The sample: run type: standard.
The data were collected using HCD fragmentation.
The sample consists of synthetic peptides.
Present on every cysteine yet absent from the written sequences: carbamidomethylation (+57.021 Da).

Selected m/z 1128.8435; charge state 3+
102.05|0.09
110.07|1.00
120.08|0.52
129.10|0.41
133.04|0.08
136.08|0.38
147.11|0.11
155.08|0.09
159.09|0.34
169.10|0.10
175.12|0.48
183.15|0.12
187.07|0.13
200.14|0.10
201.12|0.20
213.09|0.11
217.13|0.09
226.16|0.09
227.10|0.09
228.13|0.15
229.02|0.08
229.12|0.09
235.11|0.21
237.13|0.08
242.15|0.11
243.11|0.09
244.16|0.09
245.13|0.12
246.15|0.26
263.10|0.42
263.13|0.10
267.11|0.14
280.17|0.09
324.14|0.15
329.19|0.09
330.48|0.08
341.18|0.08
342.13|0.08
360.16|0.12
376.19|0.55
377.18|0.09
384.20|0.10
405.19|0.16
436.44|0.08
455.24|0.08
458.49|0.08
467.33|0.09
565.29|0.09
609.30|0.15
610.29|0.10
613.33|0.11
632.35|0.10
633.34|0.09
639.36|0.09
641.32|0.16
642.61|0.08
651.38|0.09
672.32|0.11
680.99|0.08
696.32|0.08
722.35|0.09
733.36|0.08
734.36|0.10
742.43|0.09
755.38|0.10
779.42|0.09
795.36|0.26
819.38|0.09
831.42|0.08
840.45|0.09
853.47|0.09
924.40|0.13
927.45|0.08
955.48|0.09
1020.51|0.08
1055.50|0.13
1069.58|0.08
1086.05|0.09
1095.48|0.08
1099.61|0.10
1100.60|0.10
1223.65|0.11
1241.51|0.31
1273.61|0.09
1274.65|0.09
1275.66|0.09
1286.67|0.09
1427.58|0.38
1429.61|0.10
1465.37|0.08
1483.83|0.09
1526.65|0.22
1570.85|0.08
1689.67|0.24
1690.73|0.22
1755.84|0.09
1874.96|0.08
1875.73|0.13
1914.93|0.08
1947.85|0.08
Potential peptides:
- FDLMYAKWAFVHWYVGEGMEEGEFSEAR: 0.90
Molecular formula: C158H214N36O44S2
Precursor mass error: +0.9 ppm
Matched intensity: 49%
Bonds covered: 13 of 27
Stretches of unproven order: F1-D2, M4-W8, A9-F10, V11-H12, W13-Y14, G16-E17, G18-E20, G22-E23, F24-E26
Ion assignments: 175.12 y1+; 246.15 y2+; 609.30 y5+; 795.36 y7+; 924.40 y8+; 1241.51 y11+; 1427.58 y13+; 1526.65 y14+; 263.10 b2+; 376.19 b3+; 1055.50 b8+; 1273.61 b10+; 755.38 b12++; 235.11 a2+; 187.07 internal GE; 200.14 internal AK; 201.12 internal DL-CO; 229.12 internal DL; 237.13 internal VH; 324.14 internal HW; 360.16 internal DLM; 405.19 internal WAF; 455.24 internal AFVH; 102.05 imm. E; 110.07 imm. H; 120.08 imm. F; 136.08 imm. Y; 159.09 imm. W